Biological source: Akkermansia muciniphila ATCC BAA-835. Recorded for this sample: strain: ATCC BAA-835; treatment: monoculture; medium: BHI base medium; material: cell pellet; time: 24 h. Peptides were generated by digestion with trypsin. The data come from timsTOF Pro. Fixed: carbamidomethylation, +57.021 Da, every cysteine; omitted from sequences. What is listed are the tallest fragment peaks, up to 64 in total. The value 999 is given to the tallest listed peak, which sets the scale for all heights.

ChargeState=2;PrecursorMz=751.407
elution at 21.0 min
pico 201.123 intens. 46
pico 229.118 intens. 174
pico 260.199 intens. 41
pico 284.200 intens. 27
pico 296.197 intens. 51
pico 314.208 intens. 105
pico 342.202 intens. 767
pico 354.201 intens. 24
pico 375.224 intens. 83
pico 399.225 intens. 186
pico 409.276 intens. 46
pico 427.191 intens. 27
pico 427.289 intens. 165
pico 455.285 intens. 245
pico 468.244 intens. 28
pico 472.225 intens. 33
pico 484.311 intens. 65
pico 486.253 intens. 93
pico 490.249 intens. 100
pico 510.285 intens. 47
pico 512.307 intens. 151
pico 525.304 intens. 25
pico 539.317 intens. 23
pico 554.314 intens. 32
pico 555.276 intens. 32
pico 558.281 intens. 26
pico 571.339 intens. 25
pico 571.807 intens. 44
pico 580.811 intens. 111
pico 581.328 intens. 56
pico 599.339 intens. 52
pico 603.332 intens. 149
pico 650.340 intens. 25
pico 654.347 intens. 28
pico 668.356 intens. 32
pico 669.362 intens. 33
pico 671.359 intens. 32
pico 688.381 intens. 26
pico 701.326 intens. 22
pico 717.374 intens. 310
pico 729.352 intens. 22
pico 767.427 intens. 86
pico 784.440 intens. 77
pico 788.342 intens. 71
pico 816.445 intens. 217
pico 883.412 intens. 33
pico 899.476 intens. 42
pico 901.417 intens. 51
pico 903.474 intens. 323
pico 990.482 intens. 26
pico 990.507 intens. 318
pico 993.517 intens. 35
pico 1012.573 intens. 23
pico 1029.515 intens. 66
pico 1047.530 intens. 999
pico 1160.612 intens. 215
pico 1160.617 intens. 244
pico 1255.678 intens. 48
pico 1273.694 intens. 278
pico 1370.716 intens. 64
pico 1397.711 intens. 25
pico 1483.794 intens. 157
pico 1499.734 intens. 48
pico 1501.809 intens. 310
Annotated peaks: y2 +LK = 260.199, y3 +D = 375.224, y4 +D = 490.249, y5 +I = 603.332, y6 +N = 717.374, y7 +V = 816.445, y8 +S = 903.474, y9 +S = 990.507, y10 +G = 1047.530, y11 +I = 1160.617, y11++ = 580.811, y12 +I = 1273.694, b2 +LD = 229.118, b3 +I = 342.202, b4 +I = 455.285, b5 +G = 512.307, b6 +S = 599.339, b9 +SVN = 899.476, b10 +I = 1012.573, y10-H2O = 1029.515, y11-H2O++ = 571.807, y12-H2O = 1255.678, y13-H2O = 1370.716, b6-H2O = 581.328, b7-H2O = 668.356, b8-H2O = 767.427, a2 = 201.123, a3 = 314.208, a4 = 427.289, a5 = 484.311, a6 = 571.339, parent = 1501.809, internal DIIG = 399.225
Sequences that fit:
  LDIIGSSVNIDDLK [0.99]
Modified residues: none
Elemental formula: C65H112N16O24
Calculated monoisotopic mass: 1500.8035 Da
Intensity explained: 80%
Source protein: Prepilin-type N-terminal cleavage/methylation domain-containing protein (Amuc_1525, B2ULF9)
Neutral mass: 1500.799 Da
Order taken from the database: L1-D2, L13-K14